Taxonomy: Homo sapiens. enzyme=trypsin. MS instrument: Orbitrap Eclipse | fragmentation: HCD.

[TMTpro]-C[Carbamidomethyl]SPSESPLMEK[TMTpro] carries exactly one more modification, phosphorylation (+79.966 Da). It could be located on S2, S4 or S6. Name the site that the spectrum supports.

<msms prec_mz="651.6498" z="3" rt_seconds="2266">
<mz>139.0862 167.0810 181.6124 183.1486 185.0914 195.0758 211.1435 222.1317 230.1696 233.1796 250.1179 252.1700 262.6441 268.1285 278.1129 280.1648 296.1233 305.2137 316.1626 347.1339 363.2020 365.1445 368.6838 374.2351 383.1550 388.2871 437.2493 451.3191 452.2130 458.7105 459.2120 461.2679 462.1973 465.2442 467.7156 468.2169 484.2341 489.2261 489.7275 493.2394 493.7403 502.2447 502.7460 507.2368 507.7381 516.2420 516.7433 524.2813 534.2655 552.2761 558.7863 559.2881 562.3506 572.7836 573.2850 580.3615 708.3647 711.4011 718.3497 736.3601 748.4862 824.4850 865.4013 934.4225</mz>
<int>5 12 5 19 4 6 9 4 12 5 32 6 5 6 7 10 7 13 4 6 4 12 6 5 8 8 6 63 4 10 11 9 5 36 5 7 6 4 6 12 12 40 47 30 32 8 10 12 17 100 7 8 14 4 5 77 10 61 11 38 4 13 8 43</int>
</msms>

The residue carrying it is S6: [TMTpro]-C[Carbamidomethyl]SPSES[Phospho]PLMEK[TMTpro]. Placement on S6 fits b4 at 736.3601 and b5 at 865.4013; placement on S4 does not. It is S6, and not S2, that fits b2 at 552.2761, b4 at 736.3601 and b5 at 865.4013.

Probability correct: 99%
Fragment annotation:
* 167.0810 = internal SP-H2O
* 183.1486 = internal PL-CO
* 185.0914 = internal SP
* 211.1435 = internal PL
* 305.2137 = whole tag
* 437.2493 = a1
* 451.3191 = y1
* 461.2679 = y5^2
* 465.2442 = b1
* 524.2813 = a2
* 534.2655 = b2-H2O
* 552.2761 = b2
* 562.3506 = y2-H2O
* 580.3615 = y2
* 708.3647 = a4
* 711.4011 = y3
* 718.3497 = b4-H2O
* 736.3601 = b4
* 824.4850 = y4
* 865.4013 = b5
* 934.4225 = b6-H3PO4